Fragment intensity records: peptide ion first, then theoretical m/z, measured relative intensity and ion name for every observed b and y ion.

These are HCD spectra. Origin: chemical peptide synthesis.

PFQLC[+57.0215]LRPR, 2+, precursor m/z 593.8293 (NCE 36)
175.119 46 y1
245.128 88 b2
272.172 84 y2
373.187 100 b3
407.739 9 y6 2+
428.273 12 y3
471.769 44 y7 2+
486.271 11 b4
541.357 16 y4
545.303 95 y8 2+
646.302 5 b5
701.388 42 y5
814.472 42 y6
915.487 23 b7
942.530 40 y7
1012.540 10 b8
1089.599 25 y8

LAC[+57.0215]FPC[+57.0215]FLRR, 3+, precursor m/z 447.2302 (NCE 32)
175.119 18 y1
185.128 12 b2
345.159 2 b3
376.205 2 y5 2+
424.732 53 y6 2+
498.266 33 y7 2+
578.281 100 y8 2+
591.373 2 y4
613.800 99 y9 2+
751.403 2 y5
848.456 10 y6

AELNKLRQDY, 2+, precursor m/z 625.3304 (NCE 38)
182.081 18 y1
201.087 100 b2
297.108 4 y2
314.171 10 b3
411.727 9 y6 2+
413.251 5 b7 2+
468.749 13 y7 2+
477.280 2 b8 2+
525.291 9 y8 2+
534.793 8 b9 2+
581.268 46 y4
589.812 5 y9 2+
669.393 5 b6
694.352 81 y5
822.447 65 y6
825.494 5 b7
936.490 99 y7
1049.574 56 y8
1068.580 3 b9
1178.616 5 y9

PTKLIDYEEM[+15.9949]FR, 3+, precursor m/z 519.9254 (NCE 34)
175.119 40 y1
199.108 26 b2
220.647 2 b4 2+
235.115 4 y3 2+
277.189 8 b5 2+
299.636 3 y4 2+
322.187 50 y2
327.203 47 b3
334.703 45 b6 2+
364.158 1 y5 2+
416.234 18 b7 2+
440.287 47 b4
445.689 9 y6 2+
469.223 48 y3
480.755 6 b8 2+
545.277 3 b9 2+
553.371 21 b5
598.265 100 y4
668.398 24 b6
680.334 6 y10 2+
727.308 68 y5
730.858 9 y11 2+
831.461 9 b7
890.371 27 y6
960.504 3 b8
1005.398 22 y7
1118.482 10 y8
1231.566 8 y9